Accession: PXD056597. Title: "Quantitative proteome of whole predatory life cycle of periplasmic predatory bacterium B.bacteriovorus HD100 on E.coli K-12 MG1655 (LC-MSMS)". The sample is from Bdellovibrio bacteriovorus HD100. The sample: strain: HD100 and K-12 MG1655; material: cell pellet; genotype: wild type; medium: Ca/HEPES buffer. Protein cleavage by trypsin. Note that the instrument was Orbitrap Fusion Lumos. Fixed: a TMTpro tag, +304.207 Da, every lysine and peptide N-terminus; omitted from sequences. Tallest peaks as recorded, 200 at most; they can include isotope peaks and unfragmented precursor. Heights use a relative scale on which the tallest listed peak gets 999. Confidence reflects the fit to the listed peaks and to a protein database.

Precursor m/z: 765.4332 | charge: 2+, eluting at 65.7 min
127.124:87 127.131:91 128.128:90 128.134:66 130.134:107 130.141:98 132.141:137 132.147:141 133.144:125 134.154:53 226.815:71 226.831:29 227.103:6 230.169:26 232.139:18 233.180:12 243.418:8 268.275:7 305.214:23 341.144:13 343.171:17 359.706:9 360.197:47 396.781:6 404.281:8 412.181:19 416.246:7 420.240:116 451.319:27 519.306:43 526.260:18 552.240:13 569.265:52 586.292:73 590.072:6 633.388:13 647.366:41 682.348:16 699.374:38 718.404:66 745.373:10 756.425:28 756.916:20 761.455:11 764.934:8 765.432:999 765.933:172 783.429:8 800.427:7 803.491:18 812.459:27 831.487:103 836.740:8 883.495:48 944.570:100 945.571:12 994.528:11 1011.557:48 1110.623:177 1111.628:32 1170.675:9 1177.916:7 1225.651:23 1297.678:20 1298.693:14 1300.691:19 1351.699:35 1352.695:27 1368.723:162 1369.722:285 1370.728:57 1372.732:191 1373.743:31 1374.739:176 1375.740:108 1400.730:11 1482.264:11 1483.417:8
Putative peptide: DVQALLPENAR - 99%
Monoisotopic mass: 1528.8534 Da | Precursor error: -1.0 ppm | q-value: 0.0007 | Taxon: Bdellovibrio bacteriovorus | Order not shown by the fragments: P7-E8, N9-R11
Interpreted peaks: 360.197 (y3) | 586.292 (y5) | 699.374 (y6) | 812.459 (y7) | 883.495 (y8) | 1011.557 (y9) | 1110.623 (y10) | 420.240 (b1) | 519.306 (b2) | 647.366 (b3) | 718.404 (b4) | 831.487 (b5) | 944.570 (b6) | 1170.675 (b8) | 343.171 (y3-17) | 569.265 (y5-17) | 682.348 (y6-17) | 994.528 (y9-17) | 803.491 (a5) | 756.425 (precursor-18(2+)) | 756.916 (precursor-17(2+)) | 765.432 (precursor(2+)) | 227.103 (int(PE)) | 341.144 (int(PEN)) | 412.181 (int(PENA)) | 305.214 (intact tag) | 127.124 (tag reporter) | 127.131 (tag reporter) | 128.128 (tag reporter) | 128.134 (tag reporter) | 130.134 (tag reporter) | 130.141 (tag reporter) | 132.141 (tag reporter) | 132.147 (tag reporter) | 133.144 (tag reporter) | 134.154 (tag reporter) | 765.933 (precursor(2+) 13C) | 945.571 (b6 13C) | 1111.628 (y10 13C)